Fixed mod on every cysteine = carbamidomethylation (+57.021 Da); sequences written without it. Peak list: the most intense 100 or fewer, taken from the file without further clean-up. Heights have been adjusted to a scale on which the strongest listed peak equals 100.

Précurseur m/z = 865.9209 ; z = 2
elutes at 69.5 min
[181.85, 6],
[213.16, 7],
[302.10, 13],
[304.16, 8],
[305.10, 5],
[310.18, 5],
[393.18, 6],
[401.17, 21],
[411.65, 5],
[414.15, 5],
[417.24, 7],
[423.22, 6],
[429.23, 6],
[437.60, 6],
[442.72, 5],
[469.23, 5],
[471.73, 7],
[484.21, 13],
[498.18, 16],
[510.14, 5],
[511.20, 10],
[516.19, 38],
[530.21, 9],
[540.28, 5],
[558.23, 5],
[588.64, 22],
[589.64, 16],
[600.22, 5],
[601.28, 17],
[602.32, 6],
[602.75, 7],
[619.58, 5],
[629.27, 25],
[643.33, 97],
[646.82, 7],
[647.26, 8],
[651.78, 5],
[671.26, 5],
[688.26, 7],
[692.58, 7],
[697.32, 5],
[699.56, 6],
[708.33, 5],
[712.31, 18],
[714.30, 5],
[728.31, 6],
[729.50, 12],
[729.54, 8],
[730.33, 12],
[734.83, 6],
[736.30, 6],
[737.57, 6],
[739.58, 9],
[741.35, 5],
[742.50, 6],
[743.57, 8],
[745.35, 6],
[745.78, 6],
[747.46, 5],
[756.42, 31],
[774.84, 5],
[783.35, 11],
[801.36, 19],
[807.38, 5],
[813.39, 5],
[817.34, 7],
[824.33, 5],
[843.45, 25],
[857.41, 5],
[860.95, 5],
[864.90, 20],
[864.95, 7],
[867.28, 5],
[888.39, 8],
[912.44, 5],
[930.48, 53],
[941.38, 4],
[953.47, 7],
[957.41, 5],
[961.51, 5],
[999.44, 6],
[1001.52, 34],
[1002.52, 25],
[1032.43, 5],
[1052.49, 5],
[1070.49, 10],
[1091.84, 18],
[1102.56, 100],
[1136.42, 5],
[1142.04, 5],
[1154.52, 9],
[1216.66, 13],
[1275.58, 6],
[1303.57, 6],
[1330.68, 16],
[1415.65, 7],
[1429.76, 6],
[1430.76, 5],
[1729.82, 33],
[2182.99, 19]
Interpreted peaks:
304.16 → y2
417.24 → y3
643.33 → y5
756.42 → y6
843.45 → y7
930.48 → y8
1001.52 → y9
1102.56 → y10
1330.68 → y12
1429.76 → y13
302.10 → b3
401.17 → b4
516.19 → b5
629.27 → b6
730.33 → b7
801.36 → b8
888.39 → b9
498.18 → b5-H2O
712.31 → b7-H2O
783.35 → b8-H2O
957.41 → b10-H2O
1070.49 → b11-H2O
601.28 → a6
857.41 → precursor-NH3++
429.23 → VDIT internal
469.23 → PELE internal
1002.52 → y9 iso1
1430.76 → y13 iso1
Peptide call: DGEVDITASSIPELER
How sure: very strong, 99%
Competing matches: nothing close
Monoisotopic mass: 1729.8370 Da
Precursor error: -5.6 ppm
Explained intensity: 54%
Bonds covered: 11 of 15
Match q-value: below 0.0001
Protein match: Bromodomain adjacent to zinc finger domain protein 2B (BAZ2A, A0AAA9SS13)
Taxon: Bos taurus
Observed mass: 1729.827 Da

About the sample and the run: The sample comes from Bos taurus. Digest: trypsin. Acquisition instrument: timsTOF.